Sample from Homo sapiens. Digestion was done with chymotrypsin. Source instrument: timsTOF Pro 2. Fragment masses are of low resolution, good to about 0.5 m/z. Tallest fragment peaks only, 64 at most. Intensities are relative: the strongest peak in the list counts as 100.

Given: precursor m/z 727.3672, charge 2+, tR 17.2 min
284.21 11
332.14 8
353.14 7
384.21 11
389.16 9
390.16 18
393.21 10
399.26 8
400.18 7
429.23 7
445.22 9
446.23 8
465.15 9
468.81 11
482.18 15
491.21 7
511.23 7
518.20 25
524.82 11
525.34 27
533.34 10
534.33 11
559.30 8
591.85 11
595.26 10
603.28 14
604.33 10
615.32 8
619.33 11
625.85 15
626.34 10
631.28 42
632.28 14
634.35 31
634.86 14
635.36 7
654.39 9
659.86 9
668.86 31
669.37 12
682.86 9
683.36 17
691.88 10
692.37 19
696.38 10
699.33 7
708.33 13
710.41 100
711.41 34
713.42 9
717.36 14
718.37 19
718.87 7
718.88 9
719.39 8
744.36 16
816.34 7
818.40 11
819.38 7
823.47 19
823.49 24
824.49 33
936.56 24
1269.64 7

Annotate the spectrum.
- 525.34: y_5
- 710.41: y_7 +GQ
- 823.49: y_8 +I
- 936.56: y_9 +L
- 468.81: y_9++
- 533.34: y_10++ +E
- 634.35: y_12++ +SD
- 699.33: y_13++ +E
- 389.16: b_4
- 518.20: b_5 +E
- 631.28: b_6 +L
- 744.36: b_7 +I
- 682.86: b_13++
- 603.28: a_6
- 718.37: precursor-H2O++
- 632.28: b_6 isotope
- 711.41: y_7 isotope

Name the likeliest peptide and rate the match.
GESDELIGQKVAHA
How sure: confident, 99%

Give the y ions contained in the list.
y5, y7, y8, y9, y10, y12 and y13.